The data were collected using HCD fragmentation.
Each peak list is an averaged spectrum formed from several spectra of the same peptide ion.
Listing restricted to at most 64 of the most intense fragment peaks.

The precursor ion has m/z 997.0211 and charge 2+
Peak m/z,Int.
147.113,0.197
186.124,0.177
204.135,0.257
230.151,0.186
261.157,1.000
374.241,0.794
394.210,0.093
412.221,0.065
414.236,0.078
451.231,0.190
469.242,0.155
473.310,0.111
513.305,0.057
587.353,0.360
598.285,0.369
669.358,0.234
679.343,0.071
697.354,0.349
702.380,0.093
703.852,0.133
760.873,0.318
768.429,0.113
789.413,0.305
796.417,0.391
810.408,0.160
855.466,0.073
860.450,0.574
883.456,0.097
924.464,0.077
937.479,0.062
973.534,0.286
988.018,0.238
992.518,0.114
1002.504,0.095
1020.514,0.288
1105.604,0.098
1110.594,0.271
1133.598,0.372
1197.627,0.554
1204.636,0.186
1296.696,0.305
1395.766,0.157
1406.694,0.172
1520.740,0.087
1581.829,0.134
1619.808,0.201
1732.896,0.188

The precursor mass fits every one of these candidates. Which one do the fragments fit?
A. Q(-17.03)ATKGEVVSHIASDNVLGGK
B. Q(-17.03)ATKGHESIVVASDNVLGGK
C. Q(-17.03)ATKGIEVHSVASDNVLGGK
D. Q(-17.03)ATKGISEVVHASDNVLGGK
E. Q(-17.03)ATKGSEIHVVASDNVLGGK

Answer: A, Q(-17.03)ATKGEVVSHIASDNVLGGK.

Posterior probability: 99%
Assignments: 261.157 y3, 374.241 y4, 860.450 y9, 1197.627 y12, 796.417 b8, 1133.598 b11, 598.285 b6, 587.353 y6, 697.354 b7, 760.873 b15^2, 789.413 y8, 1296.696 y13, 1020.514 b10, 973.534 y10, 1110.594 y11, 204.135 y2, 988.018 prec-H2O^2, 669.358 a7, 1619.808 b16, 147.113 y1, 451.231 b5-H2O, 1732.896 b17, 1204.636 b12, 230.151 TK internal, 186.124 y2-H2O, 1406.694 b14, 810.408 b16^2, 1395.766 y14, 469.242 b5, 1581.829 y16, 703.852 b14^2, 992.518 a10, 768.429 a8, 473.310 y5, 1105.604 a11, 883.456 b9, 1002.504 b10-H2O, 702.380 y7, 394.210 b4-H2O, 1520.740 b15, 414.236 KGEV internal, 855.466 y17^2, 679.343 b7-H2O, 412.221 b4